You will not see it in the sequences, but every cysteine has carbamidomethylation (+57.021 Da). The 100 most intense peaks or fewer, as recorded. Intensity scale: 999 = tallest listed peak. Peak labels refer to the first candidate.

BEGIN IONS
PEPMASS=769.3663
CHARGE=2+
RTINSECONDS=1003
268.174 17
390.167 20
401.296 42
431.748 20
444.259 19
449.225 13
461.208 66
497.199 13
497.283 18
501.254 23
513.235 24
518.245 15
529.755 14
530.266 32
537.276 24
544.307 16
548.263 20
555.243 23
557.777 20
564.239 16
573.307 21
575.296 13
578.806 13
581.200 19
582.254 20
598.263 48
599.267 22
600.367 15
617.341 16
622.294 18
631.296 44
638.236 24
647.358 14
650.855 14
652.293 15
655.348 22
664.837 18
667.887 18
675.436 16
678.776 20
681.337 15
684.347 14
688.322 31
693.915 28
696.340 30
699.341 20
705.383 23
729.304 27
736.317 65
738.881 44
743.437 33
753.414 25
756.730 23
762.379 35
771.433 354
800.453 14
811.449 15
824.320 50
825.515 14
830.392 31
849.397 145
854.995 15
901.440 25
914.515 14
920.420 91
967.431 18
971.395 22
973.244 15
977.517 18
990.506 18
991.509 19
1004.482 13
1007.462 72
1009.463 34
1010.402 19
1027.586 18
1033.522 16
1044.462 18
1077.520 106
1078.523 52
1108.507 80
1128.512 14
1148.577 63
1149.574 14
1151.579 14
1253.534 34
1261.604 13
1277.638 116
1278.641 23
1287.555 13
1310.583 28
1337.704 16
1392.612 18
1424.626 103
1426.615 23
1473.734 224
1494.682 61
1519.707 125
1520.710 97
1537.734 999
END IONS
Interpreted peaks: 401.296 y3 +LLR; 990.506 y8; 1077.520 y9 +S; 1148.577 y10 +A; 1277.638 y11 +E; 1424.626 y12 +M[+15.9949]; 390.167 b3 +IM[+15.9949]E; 461.208 b4 +A; 824.320 b7 +SM[+15.9949]E; 530.266 y9-H2O^2; 1537.734 precursor; 991.509 y8 isotope; 1078.523 y9 isotope; 1149.574 y10 isotope; 1278.641 y11 isotope
Peptide call: IM[+15.9949]EASM[+15.9949]ENAQLLR
Confidence: highly likely, 90%
Alternative assignments: n/a
Theoretical neutral mass: 1536.7276 Da
Error: -6.2 ppm
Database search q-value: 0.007
Protein: Glutamate decarboxylase (AM587_10012440, W2FUU6)
Protein positions: 348-360
Organism: Phytophthora nicotianae
Order not shown by the fragments: M6-E7, N8-Q10, L11-R13

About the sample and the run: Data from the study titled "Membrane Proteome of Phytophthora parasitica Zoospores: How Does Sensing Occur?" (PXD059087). The sample was obtained from Phytophthora nicotianae. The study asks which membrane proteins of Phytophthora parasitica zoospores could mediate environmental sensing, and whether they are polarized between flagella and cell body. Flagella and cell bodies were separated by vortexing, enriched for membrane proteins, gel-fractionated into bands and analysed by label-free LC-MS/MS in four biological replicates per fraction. Sample conditions: material: zoospore flagella membrane fraction; time: zoospore stage; medium: V8 liquid medium, then 2% water agar for 7 days, zoospores released in water; extract: membrane-enriched (Mem-PER), SDS-PAGE gel band in-gel tryptic digest. For digestion, trypsin was used. These spectra were measured on timsTOF Pro.